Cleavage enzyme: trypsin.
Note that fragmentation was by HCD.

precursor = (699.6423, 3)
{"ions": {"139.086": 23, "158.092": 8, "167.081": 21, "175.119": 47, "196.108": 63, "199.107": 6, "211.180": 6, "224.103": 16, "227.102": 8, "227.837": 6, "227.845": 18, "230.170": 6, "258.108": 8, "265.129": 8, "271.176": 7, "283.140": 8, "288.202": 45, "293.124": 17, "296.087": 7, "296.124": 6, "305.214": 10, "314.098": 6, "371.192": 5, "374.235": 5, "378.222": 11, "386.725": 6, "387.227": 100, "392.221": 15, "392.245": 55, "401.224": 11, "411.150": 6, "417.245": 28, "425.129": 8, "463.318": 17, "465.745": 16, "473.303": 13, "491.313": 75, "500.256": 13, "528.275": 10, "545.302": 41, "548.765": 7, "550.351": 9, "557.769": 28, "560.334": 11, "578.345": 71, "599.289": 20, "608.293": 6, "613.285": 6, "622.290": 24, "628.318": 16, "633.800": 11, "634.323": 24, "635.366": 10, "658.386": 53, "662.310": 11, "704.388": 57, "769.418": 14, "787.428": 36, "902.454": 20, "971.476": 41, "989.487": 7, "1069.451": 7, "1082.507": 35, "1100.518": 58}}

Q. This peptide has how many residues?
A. 15 residues.

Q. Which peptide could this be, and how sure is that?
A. (+304.21)-SVSGS(+79.97)PES(+79.97)DELQELR 99%

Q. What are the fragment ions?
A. {"y1": 175.119, "y2": 288.202, "y3": 417.245, "y4": 545.302, "y5": 658.386, "y6": 787.428, "y7": 902.454, "y8": 1069.451, "b1": 392.245, "b2": 491.313, "b3": 578.345, "b4": 635.366, "y1-NH3": 158.092, "y2-NH3": 271.176, "y4-NH3": 528.275, "y6-H2O": 769.418, "y8-H3PO4": 971.476, "y9-H3PO4": 1100.518, "y10-H3PO4²⁺": 599.289, "b2-H2O": 473.303, "b3-H2O": 560.334, "b5-H3PO4": 704.388, "a2": 463.318, "a3": 550.351, "internal-PE-CO": 199.107, "internal-PE": 227.102, "internal-QE": 258.108, "internal-ELQ": 371.192, "cleaved tag": 305.214}

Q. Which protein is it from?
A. Treslin (TICRR, Q7Z2Z1), residues 834 to 848.

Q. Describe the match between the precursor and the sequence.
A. Error +0.7 ppm vs. calculated m/z 699.6418.

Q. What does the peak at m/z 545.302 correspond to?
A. Peak at m/z 545.302, assigned y4: the last 4 residues (QELR), charge 1+.